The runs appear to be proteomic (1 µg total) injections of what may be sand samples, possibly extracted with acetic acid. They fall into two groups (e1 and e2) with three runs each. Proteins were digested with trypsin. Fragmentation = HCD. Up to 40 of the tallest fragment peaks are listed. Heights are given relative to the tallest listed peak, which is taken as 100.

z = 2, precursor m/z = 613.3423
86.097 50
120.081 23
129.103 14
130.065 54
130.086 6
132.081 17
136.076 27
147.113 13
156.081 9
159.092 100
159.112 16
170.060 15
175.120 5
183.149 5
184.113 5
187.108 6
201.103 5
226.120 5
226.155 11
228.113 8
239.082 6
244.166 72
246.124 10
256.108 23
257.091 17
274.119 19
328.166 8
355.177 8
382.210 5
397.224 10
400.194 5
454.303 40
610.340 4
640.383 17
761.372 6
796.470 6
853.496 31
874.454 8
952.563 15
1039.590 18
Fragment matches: 159.092: Imm-W, 244.166: y2, 86.097: Imm-L/I, 454.303: y4, 853.496: y8, 256.108: b2-H2O, 274.119: b2, 1039.590: y10, 640.383: y5, 159.112: SV-CO internal, 952.563: y9, 129.103: y1-H2O, 147.113: y1, 226.155: y2-H2O, 397.224: WPL internal, 246.124: a2, 355.177: b3-H2O, 187.108: SV internal, 796.470: y7, 130.086: y1-NH3
First choice: WSVGGVWPLPK 0.99
Modifications: none
Chemical formula: C61H88N14O13
Bonds covered: 8 of 10
Observed mass: 1224.670 Da